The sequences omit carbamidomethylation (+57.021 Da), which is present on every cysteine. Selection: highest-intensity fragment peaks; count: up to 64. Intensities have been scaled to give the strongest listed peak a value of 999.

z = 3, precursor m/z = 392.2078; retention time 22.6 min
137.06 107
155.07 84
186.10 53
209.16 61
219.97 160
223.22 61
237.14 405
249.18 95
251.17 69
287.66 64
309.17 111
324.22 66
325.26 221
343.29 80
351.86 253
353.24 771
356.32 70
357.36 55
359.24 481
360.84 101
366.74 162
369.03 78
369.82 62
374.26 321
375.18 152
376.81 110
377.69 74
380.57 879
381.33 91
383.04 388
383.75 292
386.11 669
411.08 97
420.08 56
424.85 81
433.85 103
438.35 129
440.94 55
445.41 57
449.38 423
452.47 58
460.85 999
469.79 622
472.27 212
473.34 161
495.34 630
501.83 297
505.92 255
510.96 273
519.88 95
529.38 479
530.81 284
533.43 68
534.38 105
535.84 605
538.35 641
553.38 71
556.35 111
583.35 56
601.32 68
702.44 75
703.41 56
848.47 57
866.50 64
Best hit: VHVHTEYPGK[+8.0142]
Estimated confidence: 0.99
Modifications: a heavy SILAC label on K10
Chemical formula: C47[13C]6H79N13[15N]2O15
Precursor mass error: -0.5 ppm
Explained intensity: 30%
Cleavages seen: 7 of 9
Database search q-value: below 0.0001
Protein's organism: Staphylococcus aureus
Observed mass: 1173.602 Da
Explained peaks:
155.07: y1 +K[+8.0142]
309.17: y3 +PG
472.27: y4 +Y
601.32: y5 +E
702.44: y6 +T
351.86: y6^2
469.79: y8^2 +VH
538.35: y9^2 +H
359.24: y9^3
237.14: b2 +VH
287.66: b5^2 +VHT
866.50: b7 +EY
433.85: b7^2
510.96: b9^2 +PG
137.06: y1-H2O
583.35: y5-H2O
556.35: b5-H2O
848.47: b7-H2O
424.85: b7-H2O^2
501.83: b9-H2O^2
209.16: a2

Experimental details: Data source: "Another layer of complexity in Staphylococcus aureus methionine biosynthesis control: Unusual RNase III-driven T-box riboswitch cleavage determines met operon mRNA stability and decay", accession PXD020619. The sample was taken from Staphylococcus aureus subsp. aureus str. Newman. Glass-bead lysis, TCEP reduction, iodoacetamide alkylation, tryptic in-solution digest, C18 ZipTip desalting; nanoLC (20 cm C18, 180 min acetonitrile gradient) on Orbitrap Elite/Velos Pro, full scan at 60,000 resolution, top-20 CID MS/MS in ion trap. Digestion: trypsin. Ions fragmented via CID. The fragment scans are low resolution (about ±0.5 m/z).